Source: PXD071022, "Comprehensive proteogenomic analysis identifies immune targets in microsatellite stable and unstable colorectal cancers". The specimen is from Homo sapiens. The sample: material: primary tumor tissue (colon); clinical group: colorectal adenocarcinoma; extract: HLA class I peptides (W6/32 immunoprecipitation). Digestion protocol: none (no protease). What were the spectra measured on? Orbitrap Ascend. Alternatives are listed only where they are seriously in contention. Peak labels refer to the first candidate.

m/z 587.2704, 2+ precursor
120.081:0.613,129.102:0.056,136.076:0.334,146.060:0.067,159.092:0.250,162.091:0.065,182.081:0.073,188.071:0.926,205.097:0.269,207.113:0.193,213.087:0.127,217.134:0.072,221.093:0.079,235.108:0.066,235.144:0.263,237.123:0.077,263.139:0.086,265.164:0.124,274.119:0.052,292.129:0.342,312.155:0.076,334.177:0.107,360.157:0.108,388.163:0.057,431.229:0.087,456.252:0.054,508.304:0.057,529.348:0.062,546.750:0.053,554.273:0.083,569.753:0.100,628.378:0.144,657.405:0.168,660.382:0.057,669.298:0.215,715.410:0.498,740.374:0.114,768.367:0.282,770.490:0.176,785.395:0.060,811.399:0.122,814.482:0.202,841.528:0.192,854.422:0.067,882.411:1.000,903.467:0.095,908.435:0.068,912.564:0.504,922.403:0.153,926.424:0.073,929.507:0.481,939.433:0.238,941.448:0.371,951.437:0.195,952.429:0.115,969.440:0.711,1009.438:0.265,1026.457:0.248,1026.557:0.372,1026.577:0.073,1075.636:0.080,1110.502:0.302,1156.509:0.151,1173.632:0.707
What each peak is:
| m/z | ion |
|---|---|
| 205.097 | y1 +W |
| 292.129 | y2 +S |
| 939.433 | y7 |
| 1026.457 | y8 +S |
| 235.108 | b2 +FS |
| 554.273 | b4 +YR |
| 669.298 | b5 +D |
| 768.367 | b6 +V |
| 882.411 | b7 +N |
| 969.440 | b8 +S |
| 274.119 | y2-H2O |
| 388.163 | y3-H2O |
| 922.403 | y7-NH3 |
| 1009.438 | y8-NH3 |
| 951.437 | b8-H2O |
| 207.113 | a2 |
| 740.374 | a6 |
| 941.448 | a8 |
| 120.081 | imm(F) |
| 136.076 | imm(Y) |
| 159.092 | imm(W) |
Hits:
* FSYRDVNSW: firm
PTMs: none | Elemental formula: C54H72N14O16 | Explained intensity: 45% | Bond coverage: 7 of 8 | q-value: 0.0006 | Species: Homo sapiens
Probably mixed in: VYAALQRQLL (2+), giving b2 263.139, b3 334.177, y4 529.348, y5 657.405, y6 770.490, y7 841.528, y8 912.564